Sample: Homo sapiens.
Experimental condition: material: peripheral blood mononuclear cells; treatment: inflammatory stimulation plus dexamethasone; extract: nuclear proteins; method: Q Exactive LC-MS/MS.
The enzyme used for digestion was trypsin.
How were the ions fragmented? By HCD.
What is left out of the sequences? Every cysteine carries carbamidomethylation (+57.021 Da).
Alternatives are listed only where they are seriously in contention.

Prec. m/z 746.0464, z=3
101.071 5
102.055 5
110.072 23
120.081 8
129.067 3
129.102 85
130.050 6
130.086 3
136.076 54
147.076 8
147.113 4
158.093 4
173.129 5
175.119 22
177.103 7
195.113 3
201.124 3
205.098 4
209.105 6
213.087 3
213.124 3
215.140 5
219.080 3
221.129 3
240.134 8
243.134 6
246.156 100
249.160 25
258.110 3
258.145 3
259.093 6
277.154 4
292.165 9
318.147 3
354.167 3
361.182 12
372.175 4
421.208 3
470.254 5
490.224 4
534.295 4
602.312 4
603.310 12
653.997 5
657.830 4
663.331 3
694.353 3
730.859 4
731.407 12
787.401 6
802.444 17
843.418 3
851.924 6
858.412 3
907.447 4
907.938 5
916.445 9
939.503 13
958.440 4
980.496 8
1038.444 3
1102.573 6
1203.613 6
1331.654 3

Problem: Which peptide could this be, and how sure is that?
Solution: LYKEELEQTYHAKLEN[+0.9840]AR
ID confidence: 0.99

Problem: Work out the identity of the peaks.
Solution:
- y2, 246.156
- imm. Y, 136.076
- a2, 249.160
- imm. H, 110.072
- y1, 175.119
- y7, 802.444
- y8, 939.503
- y6, 731.407
- y5, 603.310
- y3, 361.182
- y15^2, 916.445
- int(YK), 292.165
- int(KE-18), 240.134
- y16^2, 980.496
- int(HA), 209.105
- y13^2, 787.401
- y9, 1102.573
- y14^2, 851.924
- int(EL), 243.134
- y10, 1203.613
- int(EE), 259.093
- y16^3, 653.997
- y8^2, 470.254
- y15-17^2, 907.938
- imm. E, 102.055
- int(EL-28), 215.140
- imm. Q, 101.071
- y1-17, 158.093
- b4, 534.295
- int(EEL), 372.175
- y4, 490.224
- y11-17^2, 657.830
- b2, 277.154
- y10^2, 602.312
- y12^2, 730.859
- y15-18^2, 907.447
- int(EQ), 258.110
- y14-17^2, 843.418
- int(KE), 258.145
- int(YKE), 421.208
- y11, 1331.654
- b5, 663.331
- int(EEL-18), 354.167